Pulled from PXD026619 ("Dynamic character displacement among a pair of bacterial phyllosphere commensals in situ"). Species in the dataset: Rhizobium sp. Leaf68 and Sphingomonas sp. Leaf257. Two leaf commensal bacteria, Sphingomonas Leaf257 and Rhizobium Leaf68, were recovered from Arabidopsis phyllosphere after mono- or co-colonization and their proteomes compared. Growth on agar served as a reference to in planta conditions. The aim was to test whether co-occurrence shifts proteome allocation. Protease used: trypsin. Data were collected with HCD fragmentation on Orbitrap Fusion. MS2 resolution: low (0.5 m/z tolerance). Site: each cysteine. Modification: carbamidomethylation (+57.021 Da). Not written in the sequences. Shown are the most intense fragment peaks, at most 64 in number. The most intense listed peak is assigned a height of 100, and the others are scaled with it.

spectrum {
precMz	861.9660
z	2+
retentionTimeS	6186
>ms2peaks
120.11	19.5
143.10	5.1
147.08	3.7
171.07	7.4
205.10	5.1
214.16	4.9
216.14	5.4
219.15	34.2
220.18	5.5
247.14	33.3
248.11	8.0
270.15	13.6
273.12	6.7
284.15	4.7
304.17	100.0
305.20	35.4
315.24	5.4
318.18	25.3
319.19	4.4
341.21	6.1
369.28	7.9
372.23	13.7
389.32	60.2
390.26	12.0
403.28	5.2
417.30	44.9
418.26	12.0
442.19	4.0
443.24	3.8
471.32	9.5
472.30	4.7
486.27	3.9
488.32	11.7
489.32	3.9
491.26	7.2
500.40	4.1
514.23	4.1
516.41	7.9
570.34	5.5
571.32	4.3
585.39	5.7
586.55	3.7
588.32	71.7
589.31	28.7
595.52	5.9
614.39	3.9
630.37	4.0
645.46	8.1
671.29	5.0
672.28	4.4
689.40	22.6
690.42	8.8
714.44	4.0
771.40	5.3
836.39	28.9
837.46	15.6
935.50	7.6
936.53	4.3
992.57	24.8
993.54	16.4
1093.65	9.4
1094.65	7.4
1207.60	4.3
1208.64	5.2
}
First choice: VFGLVNTGVFTPWGTK (confidence 99%)
Modified residues: none
Calculated monoisotopic mass: 1721.9141 Da
Error: +1.9 ppm
Bond coverage: 13 of 15
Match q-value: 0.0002
Source protein: TonB-dependent receptor (NS258_10910, A0A147J7Z4)
Protein positions: 186-201
Measured neutral mass: 1721.917 Da
Explained peaks:
147.08,y1
305.20,y3
491.26,y4
588.32,y5
689.40,y6
836.39,y7
935.50,y8
992.57,y9
1093.65,y10
1207.60,y11
247.14,b2
304.17,b3
417.30,b4
516.41,b5
630.37,b6
570.34,y5-H2O
671.29,y6-H2O
714.44,b7-NH3
771.40,b8-NH3
219.15,a2
389.32,a4
488.32,a5
120.11,Imm-F
418.26,b4 iso1
589.31,y5 iso1
690.42,y6 iso1
837.46,y7 iso1
936.53,y8 iso1
993.54,y9 iso1
1094.65,y10 iso1